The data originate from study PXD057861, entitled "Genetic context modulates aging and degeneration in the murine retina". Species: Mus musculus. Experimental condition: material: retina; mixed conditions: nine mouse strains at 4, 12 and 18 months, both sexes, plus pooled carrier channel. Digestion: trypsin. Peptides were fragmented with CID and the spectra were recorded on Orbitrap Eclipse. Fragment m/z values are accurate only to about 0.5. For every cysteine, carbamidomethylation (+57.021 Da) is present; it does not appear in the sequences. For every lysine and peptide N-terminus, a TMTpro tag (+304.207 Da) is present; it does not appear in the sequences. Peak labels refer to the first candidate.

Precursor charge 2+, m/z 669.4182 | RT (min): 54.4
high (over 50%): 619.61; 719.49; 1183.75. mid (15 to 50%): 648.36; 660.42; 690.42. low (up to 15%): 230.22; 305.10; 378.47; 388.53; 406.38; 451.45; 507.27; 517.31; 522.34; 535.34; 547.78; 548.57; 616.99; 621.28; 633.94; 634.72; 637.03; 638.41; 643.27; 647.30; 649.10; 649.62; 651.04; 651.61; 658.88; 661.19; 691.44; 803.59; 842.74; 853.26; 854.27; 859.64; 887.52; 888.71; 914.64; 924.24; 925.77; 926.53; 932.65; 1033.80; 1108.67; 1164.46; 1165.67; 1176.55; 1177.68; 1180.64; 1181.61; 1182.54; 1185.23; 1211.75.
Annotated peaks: 451.45 [y1] | 619.61 [y3] | 690.42 [y4] | 803.59 [y5] | 932.65 [y6] | 406.38 [b1] | 535.34 [b2] | 648.36 [b3] | 719.49 [b4] | 887.52 [b6] | 914.64 [y6-18] | 660.42 [precursor-18^2] | 888.71 [b6+i]
Match: TELAPAK [very strong]
Modifications: only the fixed ones | Chemical formula: C48[13C]14H106N10[15N]4O17 | Explained intensity: 54% | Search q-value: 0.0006 | Cleavage: one end was not made by the enzyme